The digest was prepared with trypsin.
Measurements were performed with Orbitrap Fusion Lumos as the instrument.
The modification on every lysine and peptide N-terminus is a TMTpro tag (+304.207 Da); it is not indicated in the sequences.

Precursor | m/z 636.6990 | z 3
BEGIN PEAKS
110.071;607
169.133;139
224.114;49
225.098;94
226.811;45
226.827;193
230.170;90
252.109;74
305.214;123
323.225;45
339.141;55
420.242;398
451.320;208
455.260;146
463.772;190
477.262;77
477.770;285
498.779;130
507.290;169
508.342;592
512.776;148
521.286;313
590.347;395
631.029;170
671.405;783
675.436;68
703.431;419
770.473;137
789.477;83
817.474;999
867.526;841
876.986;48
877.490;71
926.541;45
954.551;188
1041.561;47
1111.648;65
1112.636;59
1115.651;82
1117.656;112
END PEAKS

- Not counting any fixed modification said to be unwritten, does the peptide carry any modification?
  Yes, specifically deamidation on N1.

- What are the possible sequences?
  N[+0.9840]GLINHSPVYGK
Confidence: 99%
Other candidates: none

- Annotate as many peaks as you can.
  - y1+, 451.320
- y2+, 508.342
- y3+, 671.405
- y4+, 770.473
- y5+, 867.526
- b1+, 420.242
- b2+, 477.262
- b3+, 590.347
- b4+, 703.431
- b5+, 817.474
- b6++, 477.770
- b7+, 1041.561
- b7++, 521.286
- b7-NH3++, 512.776
- a4+, 675.436
- a5+, 789.477
- precursor-NH3+++, 631.029
- precursor++, 954.551
- int NH-CO, 224.114
- int HS, 225.098
- int NH, 252.109
- int NHS, 339.141
- immonium H, 110.071
- tag ion, 305.214

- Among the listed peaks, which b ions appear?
  b1, b2, b3, b4, b5, b6 and b7.